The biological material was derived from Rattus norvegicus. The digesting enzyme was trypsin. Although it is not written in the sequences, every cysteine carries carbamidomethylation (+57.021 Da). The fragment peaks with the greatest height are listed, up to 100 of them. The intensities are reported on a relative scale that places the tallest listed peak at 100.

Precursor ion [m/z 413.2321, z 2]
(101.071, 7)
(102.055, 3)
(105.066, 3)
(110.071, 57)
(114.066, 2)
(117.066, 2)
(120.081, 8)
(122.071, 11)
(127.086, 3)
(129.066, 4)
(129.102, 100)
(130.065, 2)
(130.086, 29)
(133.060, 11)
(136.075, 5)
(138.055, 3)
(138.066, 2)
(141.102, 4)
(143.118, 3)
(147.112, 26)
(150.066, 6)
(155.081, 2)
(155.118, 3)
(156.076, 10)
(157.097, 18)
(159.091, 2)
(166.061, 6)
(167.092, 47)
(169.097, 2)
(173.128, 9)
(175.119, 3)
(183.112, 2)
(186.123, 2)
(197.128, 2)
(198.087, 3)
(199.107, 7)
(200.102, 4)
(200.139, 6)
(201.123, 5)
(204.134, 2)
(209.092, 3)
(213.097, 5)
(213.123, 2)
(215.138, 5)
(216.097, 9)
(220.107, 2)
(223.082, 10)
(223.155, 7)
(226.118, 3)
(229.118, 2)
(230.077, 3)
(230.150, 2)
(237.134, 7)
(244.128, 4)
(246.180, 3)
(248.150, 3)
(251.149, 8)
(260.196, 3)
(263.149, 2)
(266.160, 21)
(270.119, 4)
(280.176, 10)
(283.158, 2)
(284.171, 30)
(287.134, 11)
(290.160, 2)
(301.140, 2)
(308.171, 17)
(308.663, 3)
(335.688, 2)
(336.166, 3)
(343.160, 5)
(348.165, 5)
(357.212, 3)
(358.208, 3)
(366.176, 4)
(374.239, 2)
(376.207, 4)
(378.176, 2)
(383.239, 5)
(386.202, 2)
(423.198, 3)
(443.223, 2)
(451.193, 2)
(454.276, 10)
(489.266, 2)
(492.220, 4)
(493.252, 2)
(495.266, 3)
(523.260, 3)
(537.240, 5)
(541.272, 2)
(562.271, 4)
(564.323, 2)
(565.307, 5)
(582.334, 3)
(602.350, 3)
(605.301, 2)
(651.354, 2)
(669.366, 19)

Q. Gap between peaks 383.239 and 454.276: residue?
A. The separation is 71.037, consistent with alanine (A) at residue mass 71.037.

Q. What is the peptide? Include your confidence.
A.
#1 (+43.01)-LSQAVHK, probability 85%

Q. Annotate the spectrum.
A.
101.071,immonium Q
110.071,immonium H
129.102,a(1)
130.086,y(1)-NH3
147.112,y(1)
157.097,b(1)
198.087,int SQ-H2O
200.102,int QA
216.097,int SQ
226.118,b(2)-H2O
237.134,int VH
244.128,b(2)
266.160,y(2)-H2O
283.158,y(5)-NH3²⁺
284.171,y(2)
287.134,int SQA
308.171,int AVH
383.239,y(3)
386.202,int SQAV
443.223,b(4)
454.276,y(4)
565.307,y(5)-NH3
582.334,y(5)
651.354,y(6)-H2O
669.366,y(6)

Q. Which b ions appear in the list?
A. b1, b2 and b4.